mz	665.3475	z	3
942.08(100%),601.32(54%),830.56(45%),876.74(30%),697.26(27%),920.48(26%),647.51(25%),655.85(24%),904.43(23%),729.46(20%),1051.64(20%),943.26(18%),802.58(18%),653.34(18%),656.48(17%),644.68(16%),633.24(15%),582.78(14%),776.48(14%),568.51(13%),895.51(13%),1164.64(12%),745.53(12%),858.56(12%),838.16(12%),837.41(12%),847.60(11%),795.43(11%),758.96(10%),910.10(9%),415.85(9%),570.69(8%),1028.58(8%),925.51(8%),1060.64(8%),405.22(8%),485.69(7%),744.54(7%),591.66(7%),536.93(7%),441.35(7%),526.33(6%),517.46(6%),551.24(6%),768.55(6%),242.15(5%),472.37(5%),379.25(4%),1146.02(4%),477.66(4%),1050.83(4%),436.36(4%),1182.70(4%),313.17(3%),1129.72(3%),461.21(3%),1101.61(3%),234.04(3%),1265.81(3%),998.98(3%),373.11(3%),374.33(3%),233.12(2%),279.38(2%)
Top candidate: K[Label:13C(6)15N(2)]IESGMSYFITQPVYSK[Label:13C(6)15N(2)] [99%]
Chemical formula: C79[13C]12H140N16[15N]4O27S; Precursor mass error: +0.3 ppm; Share of listed intensity explained: 42%; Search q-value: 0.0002; Observed mass: 1993.021 Da
Fragment ions:
942.08(100%) [n/a],601.32(54%) [y5],830.56(45%) [y7],876.74(30%) [b15²⁺],697.26(27%) [b12²⁺],920.48(26%) [b16²⁺ or y16-H2O²⁺],647.51(25%) [n/a],655.85(24%) [n/a],904.43(23%) [b8],729.46(20%) [y6],1051.64(20%) [b9],943.26(18%) [n/a],802.58(18%) [n/a],653.34(18%) [n/a],656.48(17%) [n/a],644.68(16%) [n/a],633.24(15%) [b11²⁺],582.78(14%) [b10²⁺],776.48(14%) [n/a],568.51(13%) [n/a],895.51(13%) [n/a],1164.64(12%) [b10],745.53(12%) [n/a],858.56(12%) [n/a],838.16(12%) [n/a],837.41(12%) [n/a],847.60(11%) [n/a],795.43(11%) [b14²⁺],758.96(10%) [n/a],910.10(9%) [n/a],415.85(9%) [y7²⁺],570.69(8%) [n/a],1028.58(8%) [n/a],925.51(8%) [n/a],1060.64(8%) [n/a],405.22(8%) [y3],485.69(7%) [n/a],744.54(7%) [n/a],591.66(7%) [n/a],536.93(7%) [y9-H2O²⁺],441.35(7%) [n/a],526.33(6%) [b9²⁺],517.46(6%) [b9-H2O²⁺],551.24(6%) [n/a],768.55(6%) [n/a],242.15(5%) [y2],472.37(5%) [y8²⁺],379.25(4%) [b3],1146.02(4%) [n/a],477.66(4%) [n/a],1050.83(4%) [n/a],436.36(4%) [n/a],1182.70(4%) [n/a],313.17(3%) [n/a],1129.72(3%) [n/a],461.21(3%) [n/a],1101.61(3%) [n/a],234.04(3%) [n/a],1265.81(3%) [b11],998.98(3%) [n/a],373.11(3%) [n/a],374.33(3%) [n/a],233.12(2%) [n/a],279.38(2%) [n/a]

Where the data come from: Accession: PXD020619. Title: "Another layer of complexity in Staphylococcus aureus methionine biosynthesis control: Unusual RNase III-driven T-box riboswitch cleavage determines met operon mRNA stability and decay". Origin (species): Staphylococcus aureus subsp. aureus str. Newman. Experimental condition: strain: Newman; material: cells; medium: chemically defined medium without methionine; treatment: methionine addition after methionine deprivation; dose: 10 mM methionine. Protease used: trypsin. Fragment m/z values are accurate only to about 0.5.